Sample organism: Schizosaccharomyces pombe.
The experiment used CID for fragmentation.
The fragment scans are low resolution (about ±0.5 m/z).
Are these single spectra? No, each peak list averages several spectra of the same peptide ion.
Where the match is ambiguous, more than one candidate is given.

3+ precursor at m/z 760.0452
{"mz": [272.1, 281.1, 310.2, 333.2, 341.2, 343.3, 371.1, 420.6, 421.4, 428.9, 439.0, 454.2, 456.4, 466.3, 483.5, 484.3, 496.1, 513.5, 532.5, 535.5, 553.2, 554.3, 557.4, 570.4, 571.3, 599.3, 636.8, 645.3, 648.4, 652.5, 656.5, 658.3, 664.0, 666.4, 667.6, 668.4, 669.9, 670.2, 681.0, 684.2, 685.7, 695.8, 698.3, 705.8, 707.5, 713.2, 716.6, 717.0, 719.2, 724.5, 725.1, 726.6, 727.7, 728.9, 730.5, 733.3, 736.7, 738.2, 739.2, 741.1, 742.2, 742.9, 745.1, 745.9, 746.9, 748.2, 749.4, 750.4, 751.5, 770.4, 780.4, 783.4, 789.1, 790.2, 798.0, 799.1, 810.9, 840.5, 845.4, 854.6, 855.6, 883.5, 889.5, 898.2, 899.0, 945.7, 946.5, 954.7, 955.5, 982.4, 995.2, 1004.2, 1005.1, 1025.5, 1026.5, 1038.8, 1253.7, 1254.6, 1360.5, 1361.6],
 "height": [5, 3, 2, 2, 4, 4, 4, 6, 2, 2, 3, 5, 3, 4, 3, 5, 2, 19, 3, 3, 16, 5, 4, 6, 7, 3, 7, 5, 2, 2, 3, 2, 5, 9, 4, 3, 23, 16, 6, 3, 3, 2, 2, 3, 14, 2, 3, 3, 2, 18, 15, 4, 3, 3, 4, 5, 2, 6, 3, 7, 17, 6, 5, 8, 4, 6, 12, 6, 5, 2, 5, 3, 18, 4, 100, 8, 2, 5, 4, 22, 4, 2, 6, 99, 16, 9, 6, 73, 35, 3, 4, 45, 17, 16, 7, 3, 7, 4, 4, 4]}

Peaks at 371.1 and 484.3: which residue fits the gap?
The spacing of 113.2 matches leucine or isoleucine (L/I), whose residue mass is 113.1.

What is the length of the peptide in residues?
It contains 22 residues.

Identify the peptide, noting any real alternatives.
  TGIVLSLPHGYDGQGPEHSSAR (confidence 99%)

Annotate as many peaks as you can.
b3 = 272.1 | y3 = 333.2 | b4 = 371.1 | b5-H2O = 466.3 | b5 = 484.3 | y10++ = 513.5 | b6-H2O = 553.2 | b6-H2O isotope = 554.3 | y5 = 557.4 | b6 = 571.3 | b7-H2O = 666.4 | b7-H2O isotope = 667.6 | y19+++ = 669.9 | y20+++ = 707.5 | y14++ = 749.4 | y7 = 783.4 | y15++ = 798.0 | y8 = 840.5 | y16++ = 854.6 | y17++ = 898.2 | y18-H2O++ = 945.7 | y18++ = 954.7 | y19++ = 1004.2 | y10 = 1025.5 | y10 isotope = 1026.5 | b12 = 1253.7 | b12 isotope = 1254.6 | y13 = 1360.5 | y13 isotope = 1361.6

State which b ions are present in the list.
b3, b4, b5, b6 and b12.

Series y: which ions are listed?
y3, y5, y7, y8, y10, y13, y14, y15, y16, y17, y18, y19 and y20.

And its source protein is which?
2-oxoglutarate dehydrogenase, mitochondrial (kgd1, O74378), residues 765 to 786.